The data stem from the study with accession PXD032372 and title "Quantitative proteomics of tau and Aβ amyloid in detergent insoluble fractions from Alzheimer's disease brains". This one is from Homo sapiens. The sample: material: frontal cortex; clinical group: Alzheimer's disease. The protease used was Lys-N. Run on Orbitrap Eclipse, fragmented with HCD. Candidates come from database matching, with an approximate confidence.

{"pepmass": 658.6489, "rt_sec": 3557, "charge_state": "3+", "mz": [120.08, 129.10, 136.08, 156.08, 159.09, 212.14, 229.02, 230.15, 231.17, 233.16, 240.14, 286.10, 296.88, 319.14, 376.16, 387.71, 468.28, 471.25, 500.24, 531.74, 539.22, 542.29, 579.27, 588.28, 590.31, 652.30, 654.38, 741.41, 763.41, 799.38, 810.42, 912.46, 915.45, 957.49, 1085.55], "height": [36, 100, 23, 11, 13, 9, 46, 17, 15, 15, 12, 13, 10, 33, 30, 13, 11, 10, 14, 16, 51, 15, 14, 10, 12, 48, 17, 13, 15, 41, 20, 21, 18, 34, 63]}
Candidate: KTKPSDEEM[+15.9949]LFIYGHY [very high]
Modifications: oxidation on M9; Chemical formula: C90H132N20O28S; Theoretical neutral mass: 1972.9241 Da; Explained intensity: 44%; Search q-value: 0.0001; Species: Homo sapiens
Fragment matches:
- 539.22: y4
- 652.30: y5
- 799.38: y6
- 120.08: imm F
- 319.14: y2
- 376.16: y3
- 136.08: imm Y
- 912.46: y7
- 915.45: b8
- 230.15: b2
- 531.74: b9 2+
- 579.27: b10-H2O 2+
- 588.28: b10 2+
- 212.14: b2-H2O
Another precursor seems to contribute: KEPISVSSEQVL [z=2] - y2 231.17, b4 468.28, b6 654.38, b7 741.41, b9 957.49, b10 1085.55